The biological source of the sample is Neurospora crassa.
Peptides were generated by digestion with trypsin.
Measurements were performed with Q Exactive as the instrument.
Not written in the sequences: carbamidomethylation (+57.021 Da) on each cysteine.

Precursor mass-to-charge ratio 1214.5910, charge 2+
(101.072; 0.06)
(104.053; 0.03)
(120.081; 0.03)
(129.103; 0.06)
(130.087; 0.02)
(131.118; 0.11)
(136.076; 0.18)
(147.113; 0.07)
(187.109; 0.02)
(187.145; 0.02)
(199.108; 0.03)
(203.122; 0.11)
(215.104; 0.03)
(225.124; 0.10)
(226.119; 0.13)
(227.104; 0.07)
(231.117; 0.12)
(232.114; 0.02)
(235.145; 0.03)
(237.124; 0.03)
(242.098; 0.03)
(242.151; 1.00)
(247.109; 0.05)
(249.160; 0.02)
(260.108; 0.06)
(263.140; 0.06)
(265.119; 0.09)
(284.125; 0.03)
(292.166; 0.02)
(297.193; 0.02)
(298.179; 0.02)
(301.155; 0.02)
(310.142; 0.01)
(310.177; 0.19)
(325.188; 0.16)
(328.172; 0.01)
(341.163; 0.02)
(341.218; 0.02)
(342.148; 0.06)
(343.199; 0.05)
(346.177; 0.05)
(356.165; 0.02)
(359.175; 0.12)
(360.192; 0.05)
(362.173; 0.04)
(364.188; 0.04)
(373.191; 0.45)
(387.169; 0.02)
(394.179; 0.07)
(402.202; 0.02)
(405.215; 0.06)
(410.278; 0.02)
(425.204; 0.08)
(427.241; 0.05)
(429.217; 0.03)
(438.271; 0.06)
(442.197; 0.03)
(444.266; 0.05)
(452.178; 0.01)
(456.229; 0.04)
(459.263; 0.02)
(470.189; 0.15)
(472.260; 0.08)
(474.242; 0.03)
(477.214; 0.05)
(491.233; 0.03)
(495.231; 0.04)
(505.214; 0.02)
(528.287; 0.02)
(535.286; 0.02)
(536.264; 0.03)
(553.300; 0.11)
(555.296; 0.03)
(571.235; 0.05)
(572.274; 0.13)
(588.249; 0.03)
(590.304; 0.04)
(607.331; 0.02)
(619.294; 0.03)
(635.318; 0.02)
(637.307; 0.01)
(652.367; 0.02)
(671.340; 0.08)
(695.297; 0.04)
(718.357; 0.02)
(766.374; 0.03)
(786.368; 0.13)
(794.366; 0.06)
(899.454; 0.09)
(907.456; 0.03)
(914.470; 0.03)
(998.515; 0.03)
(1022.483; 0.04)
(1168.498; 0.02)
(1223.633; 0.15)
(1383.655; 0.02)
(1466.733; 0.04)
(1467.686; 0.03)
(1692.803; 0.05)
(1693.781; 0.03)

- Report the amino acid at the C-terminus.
  Lysine (K).

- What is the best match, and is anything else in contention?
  {"LQMVYTPEGGEPQVIDVFDYK": "99%"}

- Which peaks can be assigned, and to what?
  242.151 b2, 373.191 b3, 310.177 y2, 136.076 imm(Y), 325.188 internal PQV, 1223.633 y10, 470.189 internal PEGGE, 226.119 internal PQ, 572.274 y4, 786.368 y6, 231.117 internal MV, 359.175 internal QMV, 203.122 internal MV-CO, 553.300 internal PQVID, 225.124 b2-NH3, 265.119 internal YT, 899.454 y7, 671.340 y5, 425.204 y3, 472.260 b4, 394.179 internal MVY, 227.104 internal PE, 147.113 y1, 260.108 internal QM, 129.103 y1-H2O, 101.072 imm(Q), 263.140 internal VY, 438.271 internal PQVI, 247.109 internal YT-H2O, 346.177 internal VYT-H2O, 444.266 a4, 1692.803 y15, 364.188 internal VYT, 1466.733 y13, 495.231 internal MVYT, 362.173 internal YTP, 199.108 internal TP, 284.125 internal PEG, 120.081 imm(F), 104.053 imm(M), 998.515 y8, 235.145 internal VY-CO, 215.104 internal DV, 237.124 internal YT-CO, 232.114 internal QM-CO, 292.166 y2-H2O, 341.218 internal QVI, 356.165 b3-NH3, 187.109 internal DV-CO, 718.357 b6-H2O, 607.331 a5, 130.087 y1-NH3, 652.367 internal PQVIDV, 635.318 b5

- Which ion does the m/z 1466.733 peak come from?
  The peak at m/z 1466.733 comes from y13, that is, the last 13 residues (GGEPQVIDVFDYK), charge 1+.

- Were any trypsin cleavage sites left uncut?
  No site was missed.